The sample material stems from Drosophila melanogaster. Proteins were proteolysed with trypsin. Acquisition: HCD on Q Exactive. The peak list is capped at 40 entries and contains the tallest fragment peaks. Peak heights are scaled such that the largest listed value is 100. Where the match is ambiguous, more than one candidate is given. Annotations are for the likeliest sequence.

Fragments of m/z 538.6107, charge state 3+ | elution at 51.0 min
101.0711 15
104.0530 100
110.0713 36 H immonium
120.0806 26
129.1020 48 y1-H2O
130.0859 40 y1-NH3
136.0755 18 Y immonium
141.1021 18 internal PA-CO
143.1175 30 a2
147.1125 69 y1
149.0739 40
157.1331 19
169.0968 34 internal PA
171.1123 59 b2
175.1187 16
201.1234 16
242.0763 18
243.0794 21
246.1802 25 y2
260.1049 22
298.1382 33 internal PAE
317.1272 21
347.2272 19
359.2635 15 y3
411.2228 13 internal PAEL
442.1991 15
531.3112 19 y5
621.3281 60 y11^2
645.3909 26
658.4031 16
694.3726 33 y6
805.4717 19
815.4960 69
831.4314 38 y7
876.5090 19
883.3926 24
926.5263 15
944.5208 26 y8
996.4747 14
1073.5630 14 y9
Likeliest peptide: LGSDPAELHYGDIVK - 99%
PTMs: none | Error: +0.4 ppm | Cleavages seen: 10 of 14 | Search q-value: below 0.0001 | Neutral mass: 1612.810 Da